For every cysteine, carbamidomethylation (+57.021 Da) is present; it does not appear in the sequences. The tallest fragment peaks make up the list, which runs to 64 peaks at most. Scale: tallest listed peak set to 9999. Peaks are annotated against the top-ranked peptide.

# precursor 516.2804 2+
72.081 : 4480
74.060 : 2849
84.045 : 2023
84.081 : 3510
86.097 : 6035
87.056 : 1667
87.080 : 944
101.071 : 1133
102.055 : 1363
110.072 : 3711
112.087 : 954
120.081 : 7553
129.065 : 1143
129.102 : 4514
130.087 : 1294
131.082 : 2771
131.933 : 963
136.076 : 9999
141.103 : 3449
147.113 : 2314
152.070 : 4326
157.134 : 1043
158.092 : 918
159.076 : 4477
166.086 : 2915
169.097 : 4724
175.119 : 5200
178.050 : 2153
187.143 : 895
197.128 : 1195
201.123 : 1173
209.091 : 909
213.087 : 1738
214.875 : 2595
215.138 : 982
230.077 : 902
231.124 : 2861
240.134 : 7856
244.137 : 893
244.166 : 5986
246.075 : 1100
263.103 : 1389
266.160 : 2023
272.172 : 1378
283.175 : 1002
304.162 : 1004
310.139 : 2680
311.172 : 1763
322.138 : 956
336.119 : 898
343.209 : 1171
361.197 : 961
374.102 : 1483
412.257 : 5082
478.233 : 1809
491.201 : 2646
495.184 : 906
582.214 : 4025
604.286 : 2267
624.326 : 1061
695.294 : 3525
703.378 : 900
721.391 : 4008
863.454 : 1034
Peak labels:
- 240.134: b3
- 244.166: y2
- 412.257: y4
- 169.097: b2
- 129.102: y1-H2O
- 721.391: y7
- 84.081: imm(K-NH3)
- 141.103: a2
- 310.139: int PPD
- 147.113: y1
- 478.233: int PPDPA
- 311.172: b4
- 130.087: y1-NH3
- 304.162: y6-NH3++
- 283.175: a4
- 361.197: y7++
- 703.378: y7-H2O
Best candidate: PAAAPPDPAPK
Confidence: secure, 99%
Mods: none | Elemental formula: C47H74N12O14 | Bond coverage: 6 of 10 | Specificity: one end was not made by the enzyme

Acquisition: The study covers Bos taurus and Mus musculus. Sample conditions: material: retina serial section; section number: 4. The digesting enzyme was trypsin. Fragmentation by HCD; spectra measured on Q Exactive HF.